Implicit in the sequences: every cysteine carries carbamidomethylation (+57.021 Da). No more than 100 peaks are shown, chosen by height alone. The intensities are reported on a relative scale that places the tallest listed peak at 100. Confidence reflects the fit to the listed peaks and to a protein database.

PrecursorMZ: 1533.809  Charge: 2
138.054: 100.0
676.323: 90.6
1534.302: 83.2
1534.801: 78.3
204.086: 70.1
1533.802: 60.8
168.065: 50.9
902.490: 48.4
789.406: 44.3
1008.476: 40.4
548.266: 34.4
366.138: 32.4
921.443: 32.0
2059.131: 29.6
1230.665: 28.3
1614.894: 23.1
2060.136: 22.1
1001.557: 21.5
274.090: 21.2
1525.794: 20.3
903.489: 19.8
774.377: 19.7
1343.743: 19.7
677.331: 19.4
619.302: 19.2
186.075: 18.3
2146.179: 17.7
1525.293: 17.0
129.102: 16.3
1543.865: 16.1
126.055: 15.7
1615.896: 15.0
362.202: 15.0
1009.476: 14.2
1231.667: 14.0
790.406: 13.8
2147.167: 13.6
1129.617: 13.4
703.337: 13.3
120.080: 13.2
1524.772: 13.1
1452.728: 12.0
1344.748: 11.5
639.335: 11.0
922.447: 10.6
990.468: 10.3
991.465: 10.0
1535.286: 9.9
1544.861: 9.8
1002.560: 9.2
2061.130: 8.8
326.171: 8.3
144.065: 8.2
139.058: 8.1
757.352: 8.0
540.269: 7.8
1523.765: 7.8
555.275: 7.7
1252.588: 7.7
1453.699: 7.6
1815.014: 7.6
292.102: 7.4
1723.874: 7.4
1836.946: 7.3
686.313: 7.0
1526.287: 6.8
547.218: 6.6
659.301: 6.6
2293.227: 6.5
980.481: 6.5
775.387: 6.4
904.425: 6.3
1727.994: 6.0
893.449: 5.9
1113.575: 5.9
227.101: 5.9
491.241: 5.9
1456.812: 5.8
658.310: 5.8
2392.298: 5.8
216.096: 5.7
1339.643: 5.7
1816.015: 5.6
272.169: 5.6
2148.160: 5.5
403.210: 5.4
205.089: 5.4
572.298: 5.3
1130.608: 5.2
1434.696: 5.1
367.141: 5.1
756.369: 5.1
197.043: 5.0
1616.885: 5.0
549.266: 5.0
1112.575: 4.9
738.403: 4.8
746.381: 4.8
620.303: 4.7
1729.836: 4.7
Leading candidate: KVETNMAFSPFSIASLLTQVLLGAGENTK
Posterior probability: 0.99
PTMs: none
Molecular formula: C137H224N34O43S
Share of listed intensity explained: 74%
Protein's organism: Homo sapiens
Neutral mass: 3065.603 Da
Fragment annotation:
362.202: y_3
491.241: y_4
548.266: y_5
619.302: y_6
676.323: y_7
789.406: y_8
902.490: y_9
1001.557: y_10
1129.617: y_11
1230.665: y_12
1343.743: y_13
1456.812: y_14
1543.865: y_15
1614.894: y_16
1727.994: y_17
1815.014: y_18
2059.131: y_20
2146.179: y_21
2293.227: y_22
572.298: b_5
703.337: b_6
774.377: b_7
921.443: b_8
1008.476: b_9
1252.588: b_11
1339.643: b_12
1452.728: b_13
1523.765: b_14
1723.874: b_16
1836.946: b_17
129.102: y_1-H2O
658.310: y_7-H2O
659.301: y_7-NH3
1112.575: y_11-NH3
555.275: b_5-NH3
686.313: b_6-NH3
756.369: b_7-H2O
757.352: b_7-NH3
904.425: b_8-NH3
990.468: b_9-H2O
1434.696: b_13-H2O
746.381: a_7
893.449: a_8
980.481: a_9
1525.293: precursor-NH3++
1533.802: precursor++
216.096: internal TN
120.080: imm. F
549.266: y_5 isotope
620.303: y_6 isotope
677.331: y_7 isotope
775.387: b_7 isotope
790.406: y_8 isotope
903.489: y_9 isotope
922.447: b_8 isotope
991.465: b_9-H2O isotope
1002.560: y_10 isotope
1009.476: b_9 isotope
1113.575: y_11-NH3 isotope
1231.667: y_12 isotope
1344.748: y_13 isotope
1524.772: b_14 isotope
1525.794: precursor-NH3++ isotope
1526.287: precursor-NH3++ 2nd isotope
1534.302: precursor++ isotope
1534.801: precursor++ 2nd isotope
1544.861: y_15 isotope
1615.896: y_16 isotope
1816.015: y_18 isotope
2060.136: y_20 isotope
2061.130: y_20 2nd isotope
2147.167: y_21 isotope
2148.160: y_21 2nd isotope

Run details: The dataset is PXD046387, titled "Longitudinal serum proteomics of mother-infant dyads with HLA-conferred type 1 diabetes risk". This one is from Homo sapiens. The sample: material: serum; clinical group: HLA-conferred type 1 diabetes risk; time: time of delivery. The proteins underwent trypsin digestion. MS2 spectra: HCD, acquired on Q Exactive HF.